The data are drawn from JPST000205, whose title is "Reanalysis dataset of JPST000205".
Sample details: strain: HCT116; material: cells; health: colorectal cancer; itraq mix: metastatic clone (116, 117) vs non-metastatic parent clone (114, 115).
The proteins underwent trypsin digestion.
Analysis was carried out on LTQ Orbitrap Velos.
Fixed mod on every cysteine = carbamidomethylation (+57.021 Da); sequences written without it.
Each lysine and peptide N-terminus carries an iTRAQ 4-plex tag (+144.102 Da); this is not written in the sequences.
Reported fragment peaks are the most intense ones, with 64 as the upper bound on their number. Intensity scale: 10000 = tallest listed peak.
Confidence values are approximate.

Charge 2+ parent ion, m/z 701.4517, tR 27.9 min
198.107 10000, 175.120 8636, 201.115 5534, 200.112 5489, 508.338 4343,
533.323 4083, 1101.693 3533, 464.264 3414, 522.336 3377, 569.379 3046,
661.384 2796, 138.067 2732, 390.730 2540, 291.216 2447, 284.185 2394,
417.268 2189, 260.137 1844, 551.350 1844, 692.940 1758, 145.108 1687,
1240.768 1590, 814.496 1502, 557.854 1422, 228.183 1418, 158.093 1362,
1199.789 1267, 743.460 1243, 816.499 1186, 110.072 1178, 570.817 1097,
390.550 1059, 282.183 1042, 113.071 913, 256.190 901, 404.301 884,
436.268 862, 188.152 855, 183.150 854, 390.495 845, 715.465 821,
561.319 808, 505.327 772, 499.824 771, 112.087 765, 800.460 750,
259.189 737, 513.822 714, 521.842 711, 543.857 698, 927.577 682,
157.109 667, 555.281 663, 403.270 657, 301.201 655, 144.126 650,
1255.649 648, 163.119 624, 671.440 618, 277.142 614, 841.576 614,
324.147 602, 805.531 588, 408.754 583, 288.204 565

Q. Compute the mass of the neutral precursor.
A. A neutral mass of 1400.889 Da follows from (m/z − 1.00728) × 2.

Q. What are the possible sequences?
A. RPYKPIALR
ID confidence: 0.99

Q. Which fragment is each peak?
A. 112.087 imm. R-NH3; 145.108 tag ion; 157.109 y1-H2O; 158.093 y1-NH3; 175.120 y1; 282.183 int. PIA; 288.204 y2; 408.754 b4-NH3++; 417.268 b4++; 513.822 b6-NH3++; 522.336 b6++; 533.323 int. PYK; 551.350 y8++; 557.854 b7++; 569.379 y5; 692.940 p-NH3++; 743.460 int. PYKPI; 814.496 int. PYKPIA; 816.499 b4-NH3; 841.576 y6; 1101.693 y8